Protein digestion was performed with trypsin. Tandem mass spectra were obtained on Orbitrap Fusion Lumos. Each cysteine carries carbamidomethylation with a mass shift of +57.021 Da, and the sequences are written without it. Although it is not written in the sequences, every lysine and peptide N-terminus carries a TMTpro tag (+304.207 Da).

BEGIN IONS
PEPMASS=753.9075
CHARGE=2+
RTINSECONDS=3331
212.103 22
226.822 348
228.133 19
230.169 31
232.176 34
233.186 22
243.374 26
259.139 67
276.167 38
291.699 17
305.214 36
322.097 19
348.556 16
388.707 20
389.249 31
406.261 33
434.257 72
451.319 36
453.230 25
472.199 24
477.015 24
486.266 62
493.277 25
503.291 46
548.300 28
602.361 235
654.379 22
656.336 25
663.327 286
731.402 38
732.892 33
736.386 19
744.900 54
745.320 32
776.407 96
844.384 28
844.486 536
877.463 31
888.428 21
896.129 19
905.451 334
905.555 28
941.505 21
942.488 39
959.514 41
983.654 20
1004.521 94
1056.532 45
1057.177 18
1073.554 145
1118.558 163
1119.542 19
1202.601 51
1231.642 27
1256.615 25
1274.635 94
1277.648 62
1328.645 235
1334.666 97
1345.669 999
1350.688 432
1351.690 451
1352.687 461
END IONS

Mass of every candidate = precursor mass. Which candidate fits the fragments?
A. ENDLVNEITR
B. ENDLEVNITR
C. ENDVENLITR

The answer is B. Matched b and y ions by option: 12 for A, 16 for B and 10 for C.

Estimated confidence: 0.99
Fragment ions:
259.139	y2-NH3
276.167	y2
305.214	whole tag
389.249	y3
406.261	a1
434.257	b1
472.199	internal NDLE
486.266	y4-NH3
503.291	y4
548.300	b2
602.361	y5
663.327	b3
731.402	y6
744.900	precursor-H2O++
776.407	b4
844.486	y7
888.428	b5-NH3
905.451	b5
941.505	y8-H2O
942.488	y8-NH3
959.514	y8
1004.521	b6
1056.532	y9-NH3
1073.554	y9
1118.558	b7
1231.642	b8